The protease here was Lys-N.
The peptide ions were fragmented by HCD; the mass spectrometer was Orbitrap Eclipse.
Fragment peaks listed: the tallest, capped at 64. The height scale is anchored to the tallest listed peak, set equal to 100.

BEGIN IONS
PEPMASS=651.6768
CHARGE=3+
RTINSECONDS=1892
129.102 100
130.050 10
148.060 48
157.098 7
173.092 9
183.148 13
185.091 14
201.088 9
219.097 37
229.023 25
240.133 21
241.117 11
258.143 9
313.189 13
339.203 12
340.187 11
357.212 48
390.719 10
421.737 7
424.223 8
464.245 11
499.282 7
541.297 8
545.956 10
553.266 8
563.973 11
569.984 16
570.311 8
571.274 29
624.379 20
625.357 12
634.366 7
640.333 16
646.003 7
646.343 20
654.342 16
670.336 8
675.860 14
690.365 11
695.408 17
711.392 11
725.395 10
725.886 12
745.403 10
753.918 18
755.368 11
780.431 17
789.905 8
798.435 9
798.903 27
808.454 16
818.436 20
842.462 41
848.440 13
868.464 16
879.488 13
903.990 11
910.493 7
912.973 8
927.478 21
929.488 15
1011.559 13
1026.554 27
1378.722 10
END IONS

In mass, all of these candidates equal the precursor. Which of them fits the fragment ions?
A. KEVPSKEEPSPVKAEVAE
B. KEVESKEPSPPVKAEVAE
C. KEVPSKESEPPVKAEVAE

KEVPSKEEPSPVKAEVAE, option A. The b and y ions that match come to 20 for A, 17 for B and 16 for C.

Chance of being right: 99%
Fragment matches:
130.05: y1-H2O
148.06: y1
157.10: internal PS-CO
185.09: internal PS
201.09: y2-H2O
219.10: y2
240.13: b2-H2O
241.12: b2-NH3
258.14: b2
313.19: internal PSK
339.20: b3-H2O
340.19: b3-NH3
357.21: b3
390.72: b7-H2O 2+
421.74: y8 2+
464.25: b8 2+
541.30: b5
571.27: internal PSKEE
646.00: parent-NH3 3+
646.34: y6
654.34: b12 2+
745.40: y7
753.92: b14 2+
780.43: b7-H2O
789.91: y15-H2O 2+
798.44: b7
798.90: y15 2+
818.44: b15 2+
842.46: y8
848.44: y16 2+
912.97: y17 2+
927.48: b8
929.49: y9
1026.55: y10